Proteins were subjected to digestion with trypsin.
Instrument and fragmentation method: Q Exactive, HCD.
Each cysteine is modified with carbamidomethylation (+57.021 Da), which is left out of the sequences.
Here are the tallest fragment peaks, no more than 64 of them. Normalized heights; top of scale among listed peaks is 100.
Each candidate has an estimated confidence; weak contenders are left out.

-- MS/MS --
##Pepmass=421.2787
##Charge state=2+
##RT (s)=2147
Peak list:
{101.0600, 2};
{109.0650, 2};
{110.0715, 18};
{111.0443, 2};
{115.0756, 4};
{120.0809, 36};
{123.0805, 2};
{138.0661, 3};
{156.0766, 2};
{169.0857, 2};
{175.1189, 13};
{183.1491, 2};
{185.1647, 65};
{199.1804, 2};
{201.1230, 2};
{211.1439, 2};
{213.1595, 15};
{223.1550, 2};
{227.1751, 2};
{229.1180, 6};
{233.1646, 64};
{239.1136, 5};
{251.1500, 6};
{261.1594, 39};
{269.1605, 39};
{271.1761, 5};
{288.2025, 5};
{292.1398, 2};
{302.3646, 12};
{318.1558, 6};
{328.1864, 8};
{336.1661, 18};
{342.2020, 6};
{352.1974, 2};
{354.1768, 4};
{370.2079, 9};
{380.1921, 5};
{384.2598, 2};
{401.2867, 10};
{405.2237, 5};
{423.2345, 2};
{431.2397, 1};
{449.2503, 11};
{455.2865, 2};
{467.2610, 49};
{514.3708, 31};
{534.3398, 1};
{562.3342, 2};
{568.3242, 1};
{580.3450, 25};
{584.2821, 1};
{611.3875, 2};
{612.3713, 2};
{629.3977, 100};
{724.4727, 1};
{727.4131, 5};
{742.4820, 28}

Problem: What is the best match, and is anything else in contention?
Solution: VLN[Deamidated]ILIR
Assignment confidence: 99%

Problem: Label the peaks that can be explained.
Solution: y1 175.1189, a2 185.1647, int IL-CO 199.1804, int LN[Deamidated]-CO 201.1230, b2 213.1595, int IL 227.1751, int LN[Deamidated] 229.1180, y2-NH3 271.1761, y2 288.2025, b3 328.1864, int LN[Deamidated]I 342.2020, y3-NH3 384.2598, y3 401.2867, int LN[Deamidated]IL 455.2865, y4 514.3708, y5-NH3 612.3713, y5 629.3977, y6 742.4820